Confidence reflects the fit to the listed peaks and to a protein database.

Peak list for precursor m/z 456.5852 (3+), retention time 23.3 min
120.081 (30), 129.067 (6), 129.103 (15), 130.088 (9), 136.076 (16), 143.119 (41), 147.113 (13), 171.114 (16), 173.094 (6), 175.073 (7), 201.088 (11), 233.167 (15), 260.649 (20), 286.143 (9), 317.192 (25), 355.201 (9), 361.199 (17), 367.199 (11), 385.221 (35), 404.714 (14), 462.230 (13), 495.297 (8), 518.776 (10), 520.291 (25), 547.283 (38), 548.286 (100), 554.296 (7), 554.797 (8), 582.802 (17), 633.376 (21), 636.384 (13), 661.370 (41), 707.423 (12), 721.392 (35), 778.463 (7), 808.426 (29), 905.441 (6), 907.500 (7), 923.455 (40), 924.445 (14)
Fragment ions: 147.113 y1 +K | 636.384 y5 | 707.423 y6 +A | 778.463 y7 +A | 907.500 y8 +E | 518.776 y9^2 +E | 554.296 y10^2 +A | 129.103 y1-H2O | 130.088 y1-NH3 | 233.167 a2 | 120.081 immonium F | 136.076 immonium Y | 554.797 y10^2 M+1
Candidate: LFAEEAAGLYRK - 0.99
Formula: C63H98N16O18
Theoretical neutral mass: 1366.7245 Da
Mass error: +6.8 ppm
Explained intensity: 21%
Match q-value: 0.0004
Protein match: Adenylyl-sulfate kinase (C3Y92_07835, A0A4P6HKT4)
Protein positions: 62-73
Precursor neutral mass: 1366.734 Da
Residues the ladder does not order: L1-F2, G8-R11
Likely interfering peptide: IRDYLAGLDSPEKGYK, charge 4, m/z 457.00; its peaks: 367.199 y3 | 385.221 b3 | 495.297 y4 | 548.286 b4 | 661.370 b5 | 721.392 y6 | 808.426 y7 | 923.455 y8

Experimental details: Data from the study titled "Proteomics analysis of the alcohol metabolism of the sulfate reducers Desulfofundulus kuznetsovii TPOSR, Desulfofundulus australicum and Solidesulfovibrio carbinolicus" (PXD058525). Proteins were subjected to digestion with trypsin. Mass spectrometer Orbitrap Exploris 480, fragmentation HCD.